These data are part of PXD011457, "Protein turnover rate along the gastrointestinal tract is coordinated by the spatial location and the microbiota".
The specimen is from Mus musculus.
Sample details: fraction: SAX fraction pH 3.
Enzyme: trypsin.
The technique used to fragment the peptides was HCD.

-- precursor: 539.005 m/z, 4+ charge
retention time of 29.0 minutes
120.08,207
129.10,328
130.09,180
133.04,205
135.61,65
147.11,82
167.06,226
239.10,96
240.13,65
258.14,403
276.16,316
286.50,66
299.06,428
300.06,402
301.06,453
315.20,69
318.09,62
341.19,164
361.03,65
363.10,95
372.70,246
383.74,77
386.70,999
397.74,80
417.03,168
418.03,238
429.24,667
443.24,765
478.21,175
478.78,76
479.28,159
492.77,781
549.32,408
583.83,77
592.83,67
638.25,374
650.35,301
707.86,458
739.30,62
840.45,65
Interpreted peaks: 147.11 = y1 +K, 276.16 = y2 +E, 478.21 = y4 +SD, 638.25 = y5 +C(cam), 739.30 = y6 +T, 386.70 = b6²⁺, 443.24 = b7²⁺ +I, 492.77 = b8²⁺ +V, 549.32 = b9²⁺ +L, 592.83 = b10²⁺ +S, 650.35 = b11²⁺ +D, 707.86 = b12²⁺ +D, 129.10 = y1-H2O, 130.09 = y1-NH3, 258.14 = y2-H2O, 583.83 = b10-H2O²⁺, 318.09 = int SDD, 363.10 = int C(cam)SD, 133.04 = immonium C(cam)
Rank 1: RREAVC(cam)IVLSDDTC(cam)SDEK
Conf.: 0.99
Mods: carbamidomethylation on C6 and carbamidomethylation on C14 | Monoisotopic mass: 2151.9889 Da | Intensity explained: 60% | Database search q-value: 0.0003 | Precursor neutral mass: 2151.991 Da